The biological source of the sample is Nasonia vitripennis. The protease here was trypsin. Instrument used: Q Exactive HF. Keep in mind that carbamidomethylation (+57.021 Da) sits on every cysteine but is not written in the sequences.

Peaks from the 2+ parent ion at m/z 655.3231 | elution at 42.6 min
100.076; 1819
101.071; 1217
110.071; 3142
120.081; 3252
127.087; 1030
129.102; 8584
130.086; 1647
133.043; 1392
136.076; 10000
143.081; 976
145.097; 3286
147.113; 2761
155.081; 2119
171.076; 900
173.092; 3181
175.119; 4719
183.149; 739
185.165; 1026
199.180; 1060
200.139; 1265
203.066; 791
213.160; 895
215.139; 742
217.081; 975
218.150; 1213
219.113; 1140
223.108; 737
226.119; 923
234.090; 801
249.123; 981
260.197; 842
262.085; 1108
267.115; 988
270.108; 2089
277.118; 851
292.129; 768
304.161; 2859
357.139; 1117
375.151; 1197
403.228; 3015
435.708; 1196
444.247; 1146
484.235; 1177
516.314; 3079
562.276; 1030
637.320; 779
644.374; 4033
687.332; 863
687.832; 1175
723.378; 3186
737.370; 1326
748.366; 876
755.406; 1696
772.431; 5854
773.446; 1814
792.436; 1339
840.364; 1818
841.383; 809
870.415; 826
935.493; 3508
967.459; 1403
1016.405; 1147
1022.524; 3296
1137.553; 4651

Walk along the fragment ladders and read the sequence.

Neutral mass 1308.632 Da (precursor m/z 655.3231, 2+).

y ladder, read from the C-terminal end, beginning with water plus a proton (19.018):
y1 175.119: +156.101 = R
y2 304.161: +129.042 = E
y3 403.228: +99.067 = V
y4 516.314: +113.086 = L/I
y5 644.374: +128.060 = Q
y6 772.431: +128.057 = Q
y7 935.493: +163.062 = Y
y8 1022.524: +87.031 = S
y9 1137.553: +115.029 = D
From the last y ion to the whole peptide (MH+): 172.09 = a gap that could be A + T

Take a proton (1.007) as the start and read the b series from the N-terminus:
b2 173.092: +172.085 = a gap that could be A + T
b4 375.151: +202.059 = a gap that could be A + M, or D + S

So far the sequence reads <gap 172.085>DSYQQLVER, with masses in place of the unread parts. Any L could be I.

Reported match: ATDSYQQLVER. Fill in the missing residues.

- AT: calculated 172.085, observed 172.085
Whole peptide: calculated 1308.631 Da, measured 1308.632.

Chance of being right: 99%
Peak assignments:
m/z 175.119: y1
m/z 304.161: y2
m/z 403.228: y3
m/z 516.314: y4
m/z 644.374: y5
m/z 772.431: y6
m/z 935.493: y7
m/z 1022.524: y8
m/z 1137.553: y9
m/z 173.092: b2
m/z 375.151: b4
m/z 755.406: y6-NH3
m/z 155.081: b2-H2O
m/z 270.108: b3-H2O
m/z 357.139: b4-H2O
m/z 145.097: a2
m/z 185.165: internal-LV-CO
m/z 203.066: internal-DS
m/z 213.160: internal-LV
m/z 217.081: internal-TD
m/z 292.129: internal-YQ
m/z 101.071: immonium Q
m/z 136.076: immonium Y